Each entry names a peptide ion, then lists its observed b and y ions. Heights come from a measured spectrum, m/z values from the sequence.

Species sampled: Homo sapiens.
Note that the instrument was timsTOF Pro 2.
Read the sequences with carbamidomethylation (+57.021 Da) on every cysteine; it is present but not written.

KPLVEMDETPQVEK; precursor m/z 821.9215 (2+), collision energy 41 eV
339.239 <79> b(3)
375.224 <63> y(3)
438.307 <53> b(4)
567.350 <21> b(5)
600.335 <69> y(5)
698.391 <90> b(6)
813.417 <8> b(7)
942.460 <69> b(8)
945.452 <32> y(8)
1043.508 <100> b(9)
1076.493 <9> y(9)
1496.730 <54> b(13)

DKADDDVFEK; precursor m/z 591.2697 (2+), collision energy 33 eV
423.224 <86> y(3)
430.193 <52> b(4)
522.292 <60> y(4)
637.319 <51> y(5)
660.247 <28> b(6)
752.346 <58> y(6)
759.316 <64> b(7)
867.373 <100> y(7)
906.384 <46> b(8)
938.410 <73> y(8)

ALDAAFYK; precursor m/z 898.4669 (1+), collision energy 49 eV
300.155 <62> b(3)
310.176 <69> y(2)
371.193 <100> b(4)
442.230 <46> b(5)
457.245 <99> y(3)
528.282 <32> y(4)
589.298 <47> b(6)
599.319 <54> y(5)
714.346 <43> y(6)
752.361 <80> b(7)

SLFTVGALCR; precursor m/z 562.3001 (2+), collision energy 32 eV
335.150 <35> y(2)
348.192 <34> b(3)
448.234 <34> y(3)
449.239 <48> b(4)
519.271 <20> y(4)
576.292 <100> y(5)
675.361 <87> y(6)
676.366 <29> b(7)
776.408 <66> y(7)
923.477 <43> y(8)
1036.561 <19> y(9)

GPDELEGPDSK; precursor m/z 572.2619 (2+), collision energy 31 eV
399.151 <33> b(4)
446.225 <52> y(4)
503.246 <100> y(5)
632.289 <75> y(6)
641.278 <60> b(6)
745.373 <69> y(7)
874.415 <38> y(8)
989.442 <20> y(9)

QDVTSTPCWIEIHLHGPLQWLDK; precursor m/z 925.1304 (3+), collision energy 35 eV
262.140 <42> y(2)
343.161 <5> b(3)
444.209 <100> b(4)
531.241 <31> b(5)
561.303 <50> y(4)
603.835 <97> y(10)++
672.365 <58> y(11)++
689.362 <43> y(5)
793.428 <45> y(13)++
956.520 <35> y(8)
1071.551 <60> y(17)++
1093.579 <37> y(9)
1107.044 <57> b(19)++
1122.075 <60> y(18)++
1165.591 <83> y(19)++
1188.535 <60> b(10)
1216.115 <38> y(20)++
1265.649 <51> y(21)++

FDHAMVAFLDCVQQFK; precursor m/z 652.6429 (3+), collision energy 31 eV
386.676 <100> b(7)++
400.162 <67> b(3)
405.202 <20> y(6)++
422.240 <64> y(3)
460.210 <53> b(8)++
462.716 <75> y(7)++
471.199 <48> b(4)
516.752 <64> b(9)++
550.298 <78> y(4)
574.266 <60> b(10)++
602.239 <51> b(5)
649.367 <52> y(5)
701.308 <58> b(6)
772.345 <85> b(7)
809.397 <44> y(6)
919.413 <38> b(8)
924.424 <69> y(7)
1037.508 <46> y(8)
1147.524 <28> b(10)

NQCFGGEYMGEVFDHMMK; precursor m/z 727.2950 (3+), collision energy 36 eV
403.139 <77> b(3)
409.194 <60> y(3)
546.253 <100> y(4)
547.244 <75> y(9)++
607.229 <44> b(5)
661.280 <70> y(5)
664.251 <6> b(6)
694.296 <70> y(11)++
787.328 <71> y(13)++
793.293 <16> b(7)
808.348 <77> y(6)
815.839 <48> y(14)++
889.373 <43> y(15)++
907.416 <36> y(7)
956.357 <33> b(8)
969.388 <85> y(16)++
1036.459 <57> y(8)
1093.480 <91> y(9)
1224.521 <22> y(10)
1387.584 <36> y(11)

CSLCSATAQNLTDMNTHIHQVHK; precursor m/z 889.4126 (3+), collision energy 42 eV
361.154 <62> b(3)
511.299 <48> y(4)
521.185 <43> b(4)
622.819 <79> y(10)++
648.358 <48> y(5)
787.399 <23> y(13)++
844.420 <63> y(14)++
943.968 <100> y(16)++
994.492 <77> y(17)++
1073.526 <93> y(19)++